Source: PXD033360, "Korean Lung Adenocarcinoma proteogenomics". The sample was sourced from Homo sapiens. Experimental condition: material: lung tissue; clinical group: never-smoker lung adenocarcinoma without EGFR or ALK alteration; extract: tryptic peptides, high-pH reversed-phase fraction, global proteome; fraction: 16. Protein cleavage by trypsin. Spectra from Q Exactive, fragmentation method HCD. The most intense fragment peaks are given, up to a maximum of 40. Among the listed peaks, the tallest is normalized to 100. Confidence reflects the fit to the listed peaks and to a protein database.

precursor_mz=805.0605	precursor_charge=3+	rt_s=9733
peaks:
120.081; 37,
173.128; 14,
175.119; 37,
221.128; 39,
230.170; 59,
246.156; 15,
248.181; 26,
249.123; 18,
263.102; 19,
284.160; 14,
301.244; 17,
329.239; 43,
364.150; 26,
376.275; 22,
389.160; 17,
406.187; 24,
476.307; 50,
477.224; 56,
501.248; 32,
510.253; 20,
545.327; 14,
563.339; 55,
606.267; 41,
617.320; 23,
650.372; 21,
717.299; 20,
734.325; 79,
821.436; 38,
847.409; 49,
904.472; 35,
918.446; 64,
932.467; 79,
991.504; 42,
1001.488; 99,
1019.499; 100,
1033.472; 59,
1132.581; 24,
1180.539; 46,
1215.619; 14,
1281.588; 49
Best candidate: (tmt)-VFSSNGQ(-nh3)SITFDAIQEAC(cam)AR [0.75]
Peak labels: 120.081: imm. F; 175.119: y1; 221.128: internal TF-CO; 230.170: tag ion; 246.156: y2; 249.123: internal TF; 263.102: internal FD; 301.244: a1; 329.239: b1; 364.150: internal TFD; 389.160: y3-NH3; 406.187: y3; 476.307: b2; 477.224: y4; 545.327: b3-H2O; 563.339: b3; 606.267: y5; 650.372: b4; 717.299: y6-NH3; 734.325: y6; 821.436: b6; 847.409: y7; 904.472: a7; 918.446: y8; 932.467: b7; 991.504: a8; 1001.488: b8-H2O; 1019.499: b8; 1033.472: y9; 1132.581: b9; 1180.539: y10; 1215.619: b10-H2O; 1281.588: y11